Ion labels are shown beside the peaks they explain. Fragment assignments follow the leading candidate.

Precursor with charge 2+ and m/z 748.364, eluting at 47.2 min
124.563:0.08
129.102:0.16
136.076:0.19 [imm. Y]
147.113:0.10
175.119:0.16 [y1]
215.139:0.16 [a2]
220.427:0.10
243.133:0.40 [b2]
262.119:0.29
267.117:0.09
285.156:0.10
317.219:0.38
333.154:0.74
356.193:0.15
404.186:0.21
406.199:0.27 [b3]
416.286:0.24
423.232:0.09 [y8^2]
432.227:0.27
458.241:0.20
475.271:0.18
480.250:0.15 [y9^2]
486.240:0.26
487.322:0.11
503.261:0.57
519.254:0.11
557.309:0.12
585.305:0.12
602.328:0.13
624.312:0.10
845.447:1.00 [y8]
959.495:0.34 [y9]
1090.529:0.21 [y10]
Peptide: LEYMNPGSSVKDR
Confidence in the match: 90%
Mods: none
Elemental formula: C63H102N18O22S
Share of listed intensity explained: 38%
Bonds covered: 5 of 12
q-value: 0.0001
From protein: Cysteine synthase (BATR1942_18975, A0ABN3ZKM5)
Taxon: Bacillus atrophaeus
Measured neutral mass: 1494.713 Da
Stretches of unproven order: L1-E2, P6-D12

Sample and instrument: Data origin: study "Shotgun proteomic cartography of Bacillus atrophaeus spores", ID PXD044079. The sample under study is from Bacillus atrophaeus ATCC 9372. Enzyme: trypsin. Acquisition instrument: Q Exactive HF.